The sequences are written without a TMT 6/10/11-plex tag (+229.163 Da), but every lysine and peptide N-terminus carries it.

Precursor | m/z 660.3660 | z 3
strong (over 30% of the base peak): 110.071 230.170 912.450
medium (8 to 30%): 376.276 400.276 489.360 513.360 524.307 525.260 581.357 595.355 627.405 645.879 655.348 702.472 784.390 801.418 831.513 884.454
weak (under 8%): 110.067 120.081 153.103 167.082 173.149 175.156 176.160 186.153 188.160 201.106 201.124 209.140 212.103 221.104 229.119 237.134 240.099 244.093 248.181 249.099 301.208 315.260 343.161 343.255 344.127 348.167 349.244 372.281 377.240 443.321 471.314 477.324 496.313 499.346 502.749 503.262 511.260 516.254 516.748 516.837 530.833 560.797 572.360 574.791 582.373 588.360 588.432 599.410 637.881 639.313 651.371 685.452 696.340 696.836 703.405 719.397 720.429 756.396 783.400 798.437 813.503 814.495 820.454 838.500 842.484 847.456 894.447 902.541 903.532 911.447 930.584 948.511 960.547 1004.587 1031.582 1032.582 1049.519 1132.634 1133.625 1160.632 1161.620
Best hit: FFMEQHVENVLK [about even, 50%]; alternatively FFMEQHVENVIK [about even, 50%]
Mass alone cannot separate the I and L versions.
Measured neutral mass: 1978.076 Da
Peaks accounted for for the leading candidate: imm. H (110.07), imm. F (120.08), internal VE-CO (201.12), internal HV-CO (209.14), internal VE (229.12), whole tag (230.17), internal HV (237.13), internal EN (244.09), internal VEN (343.16), a1 (349.24), y1 (376.28), b1 (377.24), y2 (489.36), a2 (496.31), b6-H2O²⁺ (516.25), b6-NH3²⁺ (516.75), b2 (524.31), b6²⁺ (525.26), b7²⁺ (574.79), y3 (588.43), b8²⁺ (639.31), b3 (655.35), y4-NH3 (685.45), b9²⁺ (696.34), b9²⁺+i (696.84), y4 (702.47), y10-H2O²⁺ (719.40), a4 (756.40), b4 (784.39), y5-H2O (813.50), y5-NH3 (814.50), y5 (831.51), a5 (884.45), b5-H2O (894.45), b5 (912.45), y6 (930.58)

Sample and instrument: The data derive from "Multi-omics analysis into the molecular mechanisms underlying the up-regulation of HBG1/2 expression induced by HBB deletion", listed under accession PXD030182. organism=Homo sapiens. Experimental condition: strain: HUDEP2; material: cells; mixed conditions: wild type and HBB knockout. Protease for the digest: trypsin. Acquisition details: instrument LTQ Orbitrap, fragmentation HCD.